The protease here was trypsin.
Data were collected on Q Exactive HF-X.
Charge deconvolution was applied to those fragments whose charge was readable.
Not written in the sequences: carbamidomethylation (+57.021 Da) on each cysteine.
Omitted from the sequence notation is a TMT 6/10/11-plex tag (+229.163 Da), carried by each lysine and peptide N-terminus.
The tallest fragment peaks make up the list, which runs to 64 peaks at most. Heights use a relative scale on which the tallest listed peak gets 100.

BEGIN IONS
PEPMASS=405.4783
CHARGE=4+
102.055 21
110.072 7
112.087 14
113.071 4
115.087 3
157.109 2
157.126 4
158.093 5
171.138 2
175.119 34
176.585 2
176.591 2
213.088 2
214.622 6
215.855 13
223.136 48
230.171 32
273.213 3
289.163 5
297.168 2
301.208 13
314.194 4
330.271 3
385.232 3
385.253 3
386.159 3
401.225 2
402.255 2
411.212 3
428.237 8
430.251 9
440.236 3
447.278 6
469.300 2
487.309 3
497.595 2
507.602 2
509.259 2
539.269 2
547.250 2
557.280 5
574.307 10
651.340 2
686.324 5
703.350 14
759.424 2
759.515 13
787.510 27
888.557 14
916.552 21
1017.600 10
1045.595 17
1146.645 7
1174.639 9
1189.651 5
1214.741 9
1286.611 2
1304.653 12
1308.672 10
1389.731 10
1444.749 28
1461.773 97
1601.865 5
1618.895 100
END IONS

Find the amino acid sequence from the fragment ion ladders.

Precursor neutral mass is 1617.884 Da (m/z 405.4783, charge state 4+).

With water plus a proton (19.018) as the starting point, the y ladder from the C-terminus reads:
y1 175.119: +156.101 = R
y? 574.307: +399.188 = a stretch that the mass alone does not identify
y? 703.350: +129.043 = E
y? 1189.651: +486.301 = a gap that could be E + K(+229.16)
From the last y ion to the intact peptide (MH+): 429.24 = a gap that could be A + E, after taking off the terminal +229.16

For the b series, read from the N-terminus and start from a proton (1.007):
b1 301.208: +300.201 = A with the terminal +229.16
b2 430.251: +129.043 = E
b3 787.510: +357.259 = K(+229.16)
b4 916.552: +129.042 = E
b5 1045.595: +129.043 = E
b6 1174.639: +129.044 = E
Between the last b ion and the whole peptide (MH+ - H2O): 426.24 = a stretch that the mass alone does not identify

Across the two ladders, b 1174.639 to the complement of y 175.119: 270.14 = a gap that could be N + R

Sequence with mass gaps: AEKEEE[gap 270.14]R.

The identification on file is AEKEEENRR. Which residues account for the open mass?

- NR: calculated 270.144, observed 270.14
Its calculated mass is 1617.884 Da, and the precursor gives 1617.884.

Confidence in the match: almost certain
Marked peaks:
- immonium E, 102.055
- immonium R-NH3, 112.087
- y1-H2O, 157.109
- y1-NH3, 158.093
- y1, 175.119
- y3-NH3++, 214.622
- y3++, 223.136
- cleaved tag, 230.171
- a1, 273.213
- b1, 301.208
- y2-NH3, 314.194
- b3-H2O++, 385.253
- p-NH3++++, 401.225
- a2, 402.255
- y3-NH3, 428.237
- b2, 430.251
- y8+++, 440.236
- y4-NH3, 557.280
- y4, 574.307
- y8-NH3++, 651.340
- y5-NH3, 686.324
- y5, 703.350
- a3, 759.515
- b3, 787.510
- a4, 888.557
- b4, 916.552
- a5, 1017.600
- b5, 1045.595
- a6, 1146.645
- b6, 1174.639
- y7, 1189.651
- p, 1618.895